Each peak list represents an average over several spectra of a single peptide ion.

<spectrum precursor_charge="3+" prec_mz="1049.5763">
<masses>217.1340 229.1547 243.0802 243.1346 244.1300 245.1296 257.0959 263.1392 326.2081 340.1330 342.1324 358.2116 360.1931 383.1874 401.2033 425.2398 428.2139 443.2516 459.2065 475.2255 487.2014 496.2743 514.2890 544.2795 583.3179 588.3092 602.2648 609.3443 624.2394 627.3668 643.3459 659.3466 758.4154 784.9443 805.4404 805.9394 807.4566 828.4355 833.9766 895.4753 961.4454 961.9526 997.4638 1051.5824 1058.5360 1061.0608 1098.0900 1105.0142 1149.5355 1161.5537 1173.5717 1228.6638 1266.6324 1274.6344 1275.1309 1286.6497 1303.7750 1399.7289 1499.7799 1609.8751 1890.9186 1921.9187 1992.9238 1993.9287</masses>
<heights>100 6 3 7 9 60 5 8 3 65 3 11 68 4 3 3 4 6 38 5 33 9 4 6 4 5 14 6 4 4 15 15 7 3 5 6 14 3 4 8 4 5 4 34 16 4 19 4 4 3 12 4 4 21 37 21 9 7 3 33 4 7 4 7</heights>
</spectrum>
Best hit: GIPVRERLLLSEACPLILDYHVALDNAR, very likely, 90%
Chemical formula: C140H232N40O40S; Bond coverage: 10 of 27; Protein: Adenylosuccinate synthetase (purA, P0A7D4); Protein's organism: Escherichia coli; Stretches of unproven order: G1-C14, P15-L16, D25-R28
Identified fragments:
- y14, 1609.8751
- y11, 1286.6497
- y9, 1058.5360
- y6, 659.3466
- y10, 1173.5717
- y8, 895.4753
- y12, 1399.7289
- y7, 758.4154
- y14 2+ 13C, 805.9394
- LLSE internal, 443.2516
- y4, 475.2255
- y14 2+, 805.4404
- y5, 588.3092
- LSEA internal, 401.2033

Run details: Derived from Escherichia coli. Acquired with HCD fragmentation.